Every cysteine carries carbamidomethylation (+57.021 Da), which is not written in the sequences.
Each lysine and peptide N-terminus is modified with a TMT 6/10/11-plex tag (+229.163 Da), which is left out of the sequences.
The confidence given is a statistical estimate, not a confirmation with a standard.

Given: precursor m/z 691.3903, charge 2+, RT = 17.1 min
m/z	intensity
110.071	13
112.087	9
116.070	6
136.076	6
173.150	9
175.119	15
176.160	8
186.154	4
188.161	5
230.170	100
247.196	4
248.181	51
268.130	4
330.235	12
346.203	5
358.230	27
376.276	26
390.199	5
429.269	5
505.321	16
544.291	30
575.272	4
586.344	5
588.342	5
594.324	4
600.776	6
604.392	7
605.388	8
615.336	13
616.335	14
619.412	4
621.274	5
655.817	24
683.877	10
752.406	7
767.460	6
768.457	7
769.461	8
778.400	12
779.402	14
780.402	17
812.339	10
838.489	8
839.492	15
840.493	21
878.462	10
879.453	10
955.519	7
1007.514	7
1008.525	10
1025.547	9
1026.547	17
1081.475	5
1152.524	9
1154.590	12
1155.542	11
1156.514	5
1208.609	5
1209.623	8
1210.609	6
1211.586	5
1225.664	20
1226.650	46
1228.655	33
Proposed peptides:
* QADAYVEK (very high)
Modified residues: only the fixed ones | Chemical formula: C56[13C]8H102N12[15N]2O19 | Calculated mass: 1380.7655 Da | Mass error: +0.4 ppm | Backbone bonds with an ion: 7 of 7 | Protein match: Secretogranin-3 (SCG3, Q8WXD2)
Peaks accounted for: 230.170 is intact tag | 544.291 is b3 | 358.230 is b1 | 376.276 is y1 | 505.321 is y2 | 615.336 is b4 | 330.235 is a1 | 778.400 is b5 | 838.489 is y5 | 1007.514 is y7-NH3 | 604.392 is y3 | 136.076 is immonium Y | 767.460 is y4 | 429.269 is b2

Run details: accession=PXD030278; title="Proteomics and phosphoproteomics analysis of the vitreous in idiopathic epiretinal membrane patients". Biological source: Homo sapiens. Sample conditions: material: vitreous humor. Proteins were subjected to digestion with trypsin. Peptides were fragmented with HCD and the spectra were recorded on Orbitrap Exploris 480.